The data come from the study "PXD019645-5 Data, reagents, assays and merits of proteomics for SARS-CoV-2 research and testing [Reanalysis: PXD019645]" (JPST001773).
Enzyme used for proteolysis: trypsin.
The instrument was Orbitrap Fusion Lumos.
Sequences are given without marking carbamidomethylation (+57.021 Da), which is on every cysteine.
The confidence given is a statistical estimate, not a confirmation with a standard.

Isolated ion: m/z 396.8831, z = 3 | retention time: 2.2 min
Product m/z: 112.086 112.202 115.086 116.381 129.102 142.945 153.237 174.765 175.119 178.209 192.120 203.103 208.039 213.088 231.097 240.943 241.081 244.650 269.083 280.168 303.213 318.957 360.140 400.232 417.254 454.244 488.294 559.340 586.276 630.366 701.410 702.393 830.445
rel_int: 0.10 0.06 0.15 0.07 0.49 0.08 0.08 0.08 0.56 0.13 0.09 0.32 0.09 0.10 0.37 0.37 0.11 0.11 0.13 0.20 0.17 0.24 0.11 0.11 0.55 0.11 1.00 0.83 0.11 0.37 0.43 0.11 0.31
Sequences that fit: {"KTEEAAAANKR": 0.99}
Modifications: none; Molecular formula: C48H85N17O18; Theoretical neutral mass: 1187.6258 Da; Measured neutral mass: 1187.627 Da
Ions assigned: 112.09 = imm(R-NH3), 175.12 = y1, 203.10 = TE-CO internal, 213.09 = TE-H2O internal, 231.10 = TE internal, 244.65 = y4^2+, 280.17 = y5^2+, 303.21 = y2, 360.14 = TEE internal, 400.23 = y3-NH3, 417.25 = y3, 488.29 = y4, 630.37 = y6, 701.41 = y7, 830.45 = y8